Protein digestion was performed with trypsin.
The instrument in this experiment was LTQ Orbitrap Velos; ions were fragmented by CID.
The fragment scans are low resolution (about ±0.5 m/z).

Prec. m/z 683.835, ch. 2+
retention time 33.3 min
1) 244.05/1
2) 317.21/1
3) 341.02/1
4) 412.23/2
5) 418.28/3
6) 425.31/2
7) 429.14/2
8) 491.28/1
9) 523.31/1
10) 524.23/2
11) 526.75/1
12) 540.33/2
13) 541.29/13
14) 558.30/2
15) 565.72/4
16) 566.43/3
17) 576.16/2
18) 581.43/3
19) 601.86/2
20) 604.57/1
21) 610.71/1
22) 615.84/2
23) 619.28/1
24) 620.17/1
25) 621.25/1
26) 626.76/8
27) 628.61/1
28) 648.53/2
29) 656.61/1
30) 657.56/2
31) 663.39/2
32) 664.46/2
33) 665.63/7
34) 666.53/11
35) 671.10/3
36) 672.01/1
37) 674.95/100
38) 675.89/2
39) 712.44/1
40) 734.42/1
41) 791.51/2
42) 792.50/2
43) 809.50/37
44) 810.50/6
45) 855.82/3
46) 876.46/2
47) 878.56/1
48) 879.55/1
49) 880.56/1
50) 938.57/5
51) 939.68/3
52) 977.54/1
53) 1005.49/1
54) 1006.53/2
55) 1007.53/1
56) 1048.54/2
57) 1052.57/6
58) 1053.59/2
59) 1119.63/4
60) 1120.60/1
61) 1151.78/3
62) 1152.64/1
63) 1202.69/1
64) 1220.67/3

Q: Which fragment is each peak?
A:
674.95	parent-H2O++
809.50	y7
541.29	b5-NH3
810.50	y7 isotope
1052.57	y9
938.57	y8
1151.78	y10
418.28	y4
581.43	y5
939.68	y8 isotope
412.23	b4-NH3
791.51	y7-H2O
540.33	b5-H2O
1053.59	y9 isotope
1152.64	y10 isotope

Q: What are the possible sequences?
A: QSVNEPMYTGLK
Est. probability: 99%

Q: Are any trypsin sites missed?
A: Missed sites: 0.

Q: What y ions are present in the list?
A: y4, y5, y7, y8, y9 and y10.

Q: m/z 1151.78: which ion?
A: m/z 1151.78 is identified as y10, representing the last 10 residues (VNEPMYTGLK), charge 1+.